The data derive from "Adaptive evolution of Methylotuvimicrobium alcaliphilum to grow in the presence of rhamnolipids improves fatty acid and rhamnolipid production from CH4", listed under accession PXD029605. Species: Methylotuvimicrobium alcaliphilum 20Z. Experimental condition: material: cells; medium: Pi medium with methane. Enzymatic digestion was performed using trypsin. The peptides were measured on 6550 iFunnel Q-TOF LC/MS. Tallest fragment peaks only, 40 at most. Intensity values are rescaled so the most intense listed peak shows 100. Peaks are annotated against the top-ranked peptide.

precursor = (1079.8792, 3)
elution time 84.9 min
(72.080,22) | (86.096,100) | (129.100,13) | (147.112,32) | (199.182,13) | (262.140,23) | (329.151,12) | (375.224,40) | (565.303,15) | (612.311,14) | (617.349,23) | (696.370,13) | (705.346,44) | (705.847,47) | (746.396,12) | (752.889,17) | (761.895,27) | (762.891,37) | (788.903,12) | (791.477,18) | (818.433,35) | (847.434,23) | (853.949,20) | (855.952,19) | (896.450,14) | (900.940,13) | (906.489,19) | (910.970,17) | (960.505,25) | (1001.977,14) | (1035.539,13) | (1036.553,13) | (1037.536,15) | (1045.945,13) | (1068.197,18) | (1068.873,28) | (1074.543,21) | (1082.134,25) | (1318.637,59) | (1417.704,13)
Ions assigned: imm. L/I = 86.096 | y11 = 1318.637 | b13^2+i = 705.847 | b13^2 = 705.346 | y3 = 375.224 | b15^2 = 818.433 | y1 = 147.112 | b14^2 = 761.895 | b18^2 = 960.505 | y7 = 847.434 | y2 = 262.140 | y5 = 617.349 | imm. V = 72.080 | b16^2 = 853.949 | b8 = 906.489 | b7 = 791.477 | b14-H2O^2 = 752.889 | b17^2 = 910.970 | b5 = 565.303 | b11^2 = 612.311 | b9 = 1035.539 | y12 = 1417.704 | a2 = 199.182 | y6 = 746.396
Matches:
  ILSHNLIDESTGELLANVNDELTEELLDK: 99%
PTMs: none
Monoisotopic mass: 3236.6300 Da
Precursor mass error: -4.4 ppm
Cleavages seen: 17 of 28
Protein match: DNA-directed RNA polymerase subunit beta (rpoB, G4STM5)
Taxon: Methylotuvimicrobium alcaliphilum
Order taken from the database: I1-N5, S10-T11, G12-E13, N19-L22, E25-L26